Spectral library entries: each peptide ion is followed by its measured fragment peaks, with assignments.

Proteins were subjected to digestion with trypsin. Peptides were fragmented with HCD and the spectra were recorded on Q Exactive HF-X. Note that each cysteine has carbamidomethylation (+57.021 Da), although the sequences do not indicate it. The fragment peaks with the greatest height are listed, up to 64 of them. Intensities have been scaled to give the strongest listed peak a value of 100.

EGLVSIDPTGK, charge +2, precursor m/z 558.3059
110.073;25.9,120.083;7.1,129.104;19.4 y1-H2O,130.088;9.1 y1-NH3,141.104;6.1,143.120;8.5,
147.115;16.8 y1,169.063;12.5 b2-H2O,169.099;9.7,175.121;11.2,185.167;11.4,187.074;38.2 b2,
187.110;7.6 y2-NH3,199.183;25.6,201.126;8.0,204.138;8.6 y2,218.154;8.3,228.139;8.3,
229.121;11.5,231.101;5.7,254.153;13.8,262.143;13.6,267.113;13.3,272.161;5.8 a3,
282.150;11.1 b3-H2O,286.144;13.9,300.159;31.4 b3,313.192;8.3,353.223;22.2,359.690;35.6,
371.236;9.1,375.229;6.3,381.219;6.5 b4-H2O,384.224;7.9,402.240;80.7 y4,430.246;11.9,
450.246;8.6,517.269;23.5 y5,541.357;5.8,564.299;7.9,600.360;7.7,601.359;12.2,
621.319;25.5,628.280;8.8,630.356;20.3 y6,698.449;8.7,714.886;19.1,715.384;21.5,
716.386;22.7,717.388;100.0 y7,718.378;66.3,723.892;24.1,741.358;11.2,769.527;6.2,
771.434;12.0,780.440;10.4,816.457;41.1 y8,849.486;7.8,854.553;12.5,886.492;14.2,
927.592;9.9,955.581;7.6,978.522;7.3,1001.532;8.7
Confidence in the match: highly likely, 90%

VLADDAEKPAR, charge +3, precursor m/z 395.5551
101.073;8.3,102.057;9.3 immonium E,110.073;10.0,125.109;8.8,129.104;38.5,130.088;14.8,
142.125;32.3,147.115;13.7,152.109;13.5,157.136;14.3,159.079;6.5,159.115;16.7,
169.136;9.7,173.131;100.0,175.122;9.1 y1,183.115;18.7,185.131;6.7,185.167;54.0 a2,
187.074;11.2,187.111;19.4,187.147;54.9,189.089;22.4,196.111;5.7,197.131;13.8,
201.126;29.1,204.138;6.2,213.163;13.6 b2,215.142;29.8,217.085;18.5,218.154;12.5,
240.138;5.4,271.144;7.7,300.944;6.9,302.103;12.3 int ADD,328.658;6.3,336.199;10.3 y6++,
343.213;33.5 y3,343.527;5.8,371.206;12.2,384.174;12.8,393.715;26.0 y7++,419.168;5.6,
436.697;36.3,439.162;8.2,451.228;28.1 y8++,471.310;17.9 y4,484.260;5.8,486.231;12.2,
486.747;87.3 y9++,505.305;6.2,541.284;22.4,543.290;35.5 y10++,600.353;15.8 y5,638.298;6.1,
655.241;12.6,656.309;55.3,671.388;9.2 y6,726.281;8.3,767.337;9.9,785.355;25.0,
786.427;9.8 y7,854.375;10.4,872.386;95.4,901.441;11.1 y8
Confidence in the match: highly likely, 90%